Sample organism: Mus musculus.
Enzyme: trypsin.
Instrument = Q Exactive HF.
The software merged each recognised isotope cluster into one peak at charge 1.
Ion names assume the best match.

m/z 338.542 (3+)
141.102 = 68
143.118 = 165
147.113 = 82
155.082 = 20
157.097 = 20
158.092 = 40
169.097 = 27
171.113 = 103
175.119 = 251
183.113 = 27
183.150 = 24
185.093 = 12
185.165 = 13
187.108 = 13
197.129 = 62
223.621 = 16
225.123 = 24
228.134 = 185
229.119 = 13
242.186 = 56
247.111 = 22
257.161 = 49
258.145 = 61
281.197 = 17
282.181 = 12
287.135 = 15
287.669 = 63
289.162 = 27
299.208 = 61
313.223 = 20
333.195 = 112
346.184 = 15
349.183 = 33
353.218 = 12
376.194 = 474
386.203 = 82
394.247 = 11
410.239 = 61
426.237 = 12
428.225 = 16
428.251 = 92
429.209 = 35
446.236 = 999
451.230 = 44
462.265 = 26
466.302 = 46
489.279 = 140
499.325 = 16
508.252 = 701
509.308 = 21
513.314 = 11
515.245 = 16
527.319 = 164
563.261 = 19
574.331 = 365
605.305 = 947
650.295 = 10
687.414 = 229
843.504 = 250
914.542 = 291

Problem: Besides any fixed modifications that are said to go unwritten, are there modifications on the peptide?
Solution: The answer is no.

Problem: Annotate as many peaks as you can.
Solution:
175.119: y1
349.183: y3
446.236: y4
223.621: y4(2+)
574.331: y5
287.669: y5(2+)
687.414: y6
843.504: y8
914.542: y9
171.113: b2
228.134: b3
158.092: y1-NH3
428.225: y4-H2O
429.209: y4-NH3
143.118: a2
157.097: int(GV)
185.093: int(PS)
242.186: int(IK)

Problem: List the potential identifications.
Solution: VAGVIKPSSR
Confidence in the match: 0.99